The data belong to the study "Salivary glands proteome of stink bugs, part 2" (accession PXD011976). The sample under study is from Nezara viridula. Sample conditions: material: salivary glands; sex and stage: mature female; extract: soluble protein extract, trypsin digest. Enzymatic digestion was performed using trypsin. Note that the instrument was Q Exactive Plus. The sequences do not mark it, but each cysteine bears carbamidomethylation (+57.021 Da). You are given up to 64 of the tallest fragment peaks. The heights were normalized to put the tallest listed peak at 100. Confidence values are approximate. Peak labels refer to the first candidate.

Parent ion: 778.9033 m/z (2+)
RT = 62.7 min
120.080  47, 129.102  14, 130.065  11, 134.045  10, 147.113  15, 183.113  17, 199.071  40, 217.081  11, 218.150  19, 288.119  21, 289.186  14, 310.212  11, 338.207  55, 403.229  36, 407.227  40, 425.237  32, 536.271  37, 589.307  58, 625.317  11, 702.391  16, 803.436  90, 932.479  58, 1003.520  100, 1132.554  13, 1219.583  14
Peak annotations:
- y(1), 147.11
- y(2), 218.15
- y(3), 289.19
- y(4), 403.23
- y(5), 589.31
- y(6), 702.39
- y(7), 803.44
- y(8), 932.48
- y(9), 1003.52
- y(10), 1132.55
- y(11), 1219.58
- b(3), 338.21
- b(4), 425.24
- b(6), 625.32
- y(1)-H2O, 129.10
- b(4)-H2O, 407.23
- b(5)-H2O, 536.27
- a(3), 310.21
- SE-H2O internal, 199.07
- SE internal, 217.08
- SEA internal, 288.12
Suggested sequence: [Gln->pyro-Glu]-QLLSEAETLWNAAK (confidence 0.99)
Calculated monoisotopic mass: 1555.7882 Da
Error: +2.5 ppm
Explained intensity: 89%
Bonds covered: 11 of 13
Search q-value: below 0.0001
Protein match: Endoplasmic reticulum resident protein 29 C-terminal domain-containing protein (NEZAVI_LOCUS11943, A0A9P0HJS5)
Location: 40-53
Taxon: Nezara viridula
Stretches of unproven order: Q1-L3